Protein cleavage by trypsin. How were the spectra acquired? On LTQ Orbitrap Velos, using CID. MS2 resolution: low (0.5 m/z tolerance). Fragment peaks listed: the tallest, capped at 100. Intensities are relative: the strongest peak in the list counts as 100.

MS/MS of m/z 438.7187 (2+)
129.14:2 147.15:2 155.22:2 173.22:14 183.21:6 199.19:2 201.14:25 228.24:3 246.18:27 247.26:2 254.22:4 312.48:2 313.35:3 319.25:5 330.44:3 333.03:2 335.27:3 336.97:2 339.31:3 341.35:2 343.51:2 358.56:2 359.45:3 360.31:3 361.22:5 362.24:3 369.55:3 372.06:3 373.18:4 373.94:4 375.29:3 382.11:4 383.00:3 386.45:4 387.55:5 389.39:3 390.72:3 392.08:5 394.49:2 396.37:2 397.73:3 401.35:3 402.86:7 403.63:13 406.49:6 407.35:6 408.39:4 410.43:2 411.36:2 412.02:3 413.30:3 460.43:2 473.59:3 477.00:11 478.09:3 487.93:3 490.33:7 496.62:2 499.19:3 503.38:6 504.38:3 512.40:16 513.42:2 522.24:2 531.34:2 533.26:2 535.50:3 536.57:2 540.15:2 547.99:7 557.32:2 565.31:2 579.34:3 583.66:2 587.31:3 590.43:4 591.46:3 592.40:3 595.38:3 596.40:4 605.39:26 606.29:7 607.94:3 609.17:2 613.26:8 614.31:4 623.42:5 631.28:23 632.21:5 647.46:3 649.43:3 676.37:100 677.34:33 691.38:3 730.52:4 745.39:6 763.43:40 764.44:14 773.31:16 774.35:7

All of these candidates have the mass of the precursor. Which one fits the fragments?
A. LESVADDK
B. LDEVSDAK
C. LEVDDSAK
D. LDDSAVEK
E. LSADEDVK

E. b and y ions with a match: 5 for A, 6 for B, 5 for C, 6 for D and 12 for E.

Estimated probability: 99%
Identified fragments: y1 = 147.15; y2 = 246.18; y3 = 361.22; y4 = 490.33; y5 = 605.39; y6 = 676.37; y7 = 763.43; b2 = 201.14; b6 = 631.28; y2-H2O = 228.24; y5-H2O = 587.31; y7-H2O = 745.39; b2-H2O = 183.21; b3-H2O = 254.22; b6-H2O = 613.26; a2 = 173.22; y5 isotope = 606.29; b6-H2O isotope = 614.31; b6 isotope = 632.21; y6 isotope = 677.34; y7 isotope = 764.44